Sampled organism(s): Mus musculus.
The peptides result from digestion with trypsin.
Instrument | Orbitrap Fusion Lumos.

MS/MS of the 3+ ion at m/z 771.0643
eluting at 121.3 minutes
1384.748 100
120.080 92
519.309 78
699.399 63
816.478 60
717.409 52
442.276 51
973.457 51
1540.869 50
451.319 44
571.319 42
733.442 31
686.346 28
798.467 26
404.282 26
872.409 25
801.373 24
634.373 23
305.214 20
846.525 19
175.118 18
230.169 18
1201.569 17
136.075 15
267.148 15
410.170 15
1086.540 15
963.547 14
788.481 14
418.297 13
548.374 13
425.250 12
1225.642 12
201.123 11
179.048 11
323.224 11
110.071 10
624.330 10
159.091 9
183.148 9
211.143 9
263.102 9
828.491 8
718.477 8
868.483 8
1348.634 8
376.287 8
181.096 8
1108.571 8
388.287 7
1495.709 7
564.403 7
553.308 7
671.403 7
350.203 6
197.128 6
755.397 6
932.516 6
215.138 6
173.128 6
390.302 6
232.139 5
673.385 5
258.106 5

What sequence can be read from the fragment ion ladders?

The precursor, m/z 771.0643 with charge state 3+, has neutral mass 2310.171 Da.

y series, reading in from the C-terminus, initial value water plus a proton (19.018):
y1 175.118: +156.100 = R
y2 232.139: +57.021 = G
y4 442.276: +210.137 = a gap consistent with L/I + P
y5 571.319: +129.043 = E
y6 686.346: +115.027 = D
y7 801.373: +115.027 = D
y8 872.409: +71.036 = A
y9 973.457: +101.048 = T
y10 1086.540: +113.083 = L/I
y11 1201.569: +115.029 = D
y12 1348.634: +147.065 = F
y13 1495.709: +147.075 = F
Beyond the last y ion, up to the whole peptide (MH+): 815.47 = residues not identified by this step

Stepping through the b ions from the N-terminus, beginning from a proton (1.007):
b1 404.282: +403.275 = V with the terminal +304.21
b2 519.309: +115.027 = maybe D
b4 717.409: +198.100 = a gap consistent with P + T
b5 816.478: +99.069 = V
b6 963.547: +147.069 = F
b8 1225.642: +262.095 = a gap consistent with D + F, or M + M

The steps fix [+304.2071]-V[115.027][198.100]VFFDLTADDE[210.137]GR, where a mass stands for residues that they leave open. L stands for leucine or isoleucine, which have the same mass.

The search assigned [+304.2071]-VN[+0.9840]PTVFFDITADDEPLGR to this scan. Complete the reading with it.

N[+0.9840] weighs 115.027, for the gap of 115.027.
PT weighs 198.100, for the gap of 198.100.
PL weighs 210.137, for the gap of 210.137.
The peptide's calculated mass is 2310.170 Da.

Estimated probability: 99%
Fragment matches:
120.080 imm. F
519.309 b2
699.399 b4-18
816.478 b5
717.409 b4
442.276 y4
973.457 y9
571.319 y5
686.346 y6
798.467 b5-18
404.282 b1
872.409 y8
801.373 y7
305.214 intact tag
175.118 y1
1201.569 y11
410.170 internal FFD
1086.540 y10
963.547 b6
788.481 a5
425.250 y4-17
1225.642 b8
201.123 internal TV
183.148 internal PL-28
211.143 internal PL
263.102 internal FD
1348.634 y12
376.287 a1
1495.709 y13
553.308 y5-18
197.128 internal IT-18
215.138 internal IT
173.128 internal TV-28
232.139 y2